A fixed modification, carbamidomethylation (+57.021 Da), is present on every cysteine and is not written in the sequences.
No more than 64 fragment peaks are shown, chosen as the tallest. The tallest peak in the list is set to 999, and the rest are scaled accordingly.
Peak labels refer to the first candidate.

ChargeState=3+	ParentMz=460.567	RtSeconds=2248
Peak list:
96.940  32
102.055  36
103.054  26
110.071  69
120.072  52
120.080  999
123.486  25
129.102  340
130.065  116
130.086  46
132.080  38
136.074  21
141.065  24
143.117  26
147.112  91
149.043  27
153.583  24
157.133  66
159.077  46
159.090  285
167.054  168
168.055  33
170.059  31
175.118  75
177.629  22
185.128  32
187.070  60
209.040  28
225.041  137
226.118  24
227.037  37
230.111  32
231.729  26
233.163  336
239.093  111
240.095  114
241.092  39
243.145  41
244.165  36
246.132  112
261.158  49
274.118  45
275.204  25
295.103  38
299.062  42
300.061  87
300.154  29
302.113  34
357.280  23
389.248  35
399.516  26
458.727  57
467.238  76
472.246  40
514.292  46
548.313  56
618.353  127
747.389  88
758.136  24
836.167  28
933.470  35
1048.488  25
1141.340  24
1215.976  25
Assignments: 102.055 is immonium E; 120.080 is immonium F; 129.102 is y1-18; 130.086 is y1-17; 147.112 is y1; 157.133 is int. LA-28; 159.090 is immonium W; 185.128 is int. LA; 187.070 is int. AD; 230.111 is int. TQ; 233.163 is a2; 243.145 is b2-18; 261.158 is b2; 274.118 is int. DW-28; 275.204 is y2; 300.154 is int. LAD; 302.113 is int. DW; 389.248 is y3; 458.727 is y7-17^2+; 467.238 is y7^2+; 472.246 is int. TQNK; 618.353 is y5; 747.389 is y6; 933.470 is y7; 1048.488 is y8
Leading candidate: FLADWETQNKK (confidence 99%)
Modifications: none | Elemental formula: C63H94N16O19 | Bonds covered: 8 of 10 | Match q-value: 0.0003 | Source protein: Probable transaldolase (tal, A0A0K2G788) | Residues the ladder does not order: F1-L2, T7-Q8

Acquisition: Organism of origin: Nitrospira moscoviensis. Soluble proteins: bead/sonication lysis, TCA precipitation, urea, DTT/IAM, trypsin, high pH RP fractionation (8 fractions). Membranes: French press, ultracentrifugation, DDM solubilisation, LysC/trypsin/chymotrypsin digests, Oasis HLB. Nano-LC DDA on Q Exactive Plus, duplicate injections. Conditions of this sample: run type: fraction series; strain: M-1; genome: NZ_CP011801.1; material: cells; medium: NOB mineral salts medium with nitrite; setting: membrane bioreactor, steady state; extract: soluble protein fraction, high pH reversed-phase fractionated; fraction: high pH fraction 5. The digest was prepared with trypsin.